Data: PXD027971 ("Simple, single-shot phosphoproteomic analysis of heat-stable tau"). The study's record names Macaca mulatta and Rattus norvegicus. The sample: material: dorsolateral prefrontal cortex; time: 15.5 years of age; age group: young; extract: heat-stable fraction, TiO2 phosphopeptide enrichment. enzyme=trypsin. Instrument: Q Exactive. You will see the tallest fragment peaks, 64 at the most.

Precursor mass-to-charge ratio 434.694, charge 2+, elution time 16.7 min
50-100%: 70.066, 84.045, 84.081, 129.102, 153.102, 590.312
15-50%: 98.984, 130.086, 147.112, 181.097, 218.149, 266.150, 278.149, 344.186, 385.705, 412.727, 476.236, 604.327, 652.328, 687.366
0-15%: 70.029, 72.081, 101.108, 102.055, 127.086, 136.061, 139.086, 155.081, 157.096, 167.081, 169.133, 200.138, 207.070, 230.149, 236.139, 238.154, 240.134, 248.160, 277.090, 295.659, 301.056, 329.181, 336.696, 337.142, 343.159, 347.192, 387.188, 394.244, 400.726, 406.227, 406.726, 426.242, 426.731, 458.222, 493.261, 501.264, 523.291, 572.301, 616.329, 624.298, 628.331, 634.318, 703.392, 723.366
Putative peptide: T[Phospho]PPSSATK 0.99
Explained intensity: 54%
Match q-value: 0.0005
Stretches of unproven order: S5-A6
Fragment annotation:
70.066	immonium P
84.081	immonium K-17
101.108	immonium K
129.102	y1-18
130.086	y1-17
147.112	y1
181.097	b2-98
230.149	y2-18
248.160	y2
278.149	b3-98
295.659	y6(2+)
343.159	internal PSSA
344.186	y7(2+)
385.705	precursor-98(2+)
406.227	y4
476.236	y5-17
493.261	y5
572.301	y6-18
590.312	y6
624.298	b7-98
687.366	y7